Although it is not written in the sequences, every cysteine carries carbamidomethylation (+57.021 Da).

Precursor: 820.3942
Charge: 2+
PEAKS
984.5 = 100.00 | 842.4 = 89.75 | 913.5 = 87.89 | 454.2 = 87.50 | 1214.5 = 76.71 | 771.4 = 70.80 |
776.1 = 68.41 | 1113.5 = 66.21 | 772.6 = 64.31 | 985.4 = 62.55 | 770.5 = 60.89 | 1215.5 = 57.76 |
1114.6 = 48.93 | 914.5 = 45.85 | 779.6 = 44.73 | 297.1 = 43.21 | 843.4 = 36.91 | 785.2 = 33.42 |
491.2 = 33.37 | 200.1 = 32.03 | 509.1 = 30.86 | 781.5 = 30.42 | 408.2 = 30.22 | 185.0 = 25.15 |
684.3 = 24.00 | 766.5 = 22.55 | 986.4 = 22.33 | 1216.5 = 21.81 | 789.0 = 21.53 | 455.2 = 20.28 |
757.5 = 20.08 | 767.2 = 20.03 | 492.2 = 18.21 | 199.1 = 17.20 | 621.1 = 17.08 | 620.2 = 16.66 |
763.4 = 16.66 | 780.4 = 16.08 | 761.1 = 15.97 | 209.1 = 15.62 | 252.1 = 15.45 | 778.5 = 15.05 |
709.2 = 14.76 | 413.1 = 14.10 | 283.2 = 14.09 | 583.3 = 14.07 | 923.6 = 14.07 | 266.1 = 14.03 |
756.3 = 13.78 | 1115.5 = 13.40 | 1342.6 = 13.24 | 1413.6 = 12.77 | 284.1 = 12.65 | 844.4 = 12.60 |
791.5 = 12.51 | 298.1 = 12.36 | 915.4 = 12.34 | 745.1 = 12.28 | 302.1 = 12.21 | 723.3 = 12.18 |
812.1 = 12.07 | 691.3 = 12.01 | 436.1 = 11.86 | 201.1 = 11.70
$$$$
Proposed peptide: EPAQTEAAASTEPATR(+10)
Posterior probability: 99%
Modified residues: a heavy SILAC label on R16 | Chemical formula: C60[13C]6H108N16[15N]4O28 | Error: +0.8 ppm | Backbone bonds with an ion: 13 of 15 | Protein match: ATP-dependent RNA helicase DDX51 (DDX51, Q8N8A6) | Position in protein: 50-65 | Organism: Homo sapiens | Order taken from the database: P13-T15
Ion assignments:
m/z 185.0: y1
m/z 199.1: a2
m/z 209.1: b2-H2O
m/z 298.1: b3
m/z 408.2: b4-H2O
m/z 436.1: y4-H2O
m/z 454.2: y4
m/z 455.2: y4 iso1
m/z 509.1: b5-H2O
m/z 583.3: y5
m/z 684.3: y6
m/z 709.2: b7-H2O
m/z 756.3: y15(2+)
m/z 771.4: y7
m/z 842.4: y8
m/z 843.4: y8 iso1
m/z 913.5: y9
m/z 914.5: y9 iso1
m/z 984.5: y10
m/z 985.4: y10 iso1
m/z 1113.5: y11
m/z 1114.6: y11 iso1
m/z 1214.5: y12
m/z 1215.5: y12 iso1
m/z 1342.6: y13
m/z 1413.6: y14

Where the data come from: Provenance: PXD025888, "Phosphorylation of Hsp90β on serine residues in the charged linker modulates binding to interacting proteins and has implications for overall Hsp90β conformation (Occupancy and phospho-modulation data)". In terms of species, the sample is from Homo sapiens. MS instrument: Orbitrap Fusion. Fragment tolerance: 0.5 m/z.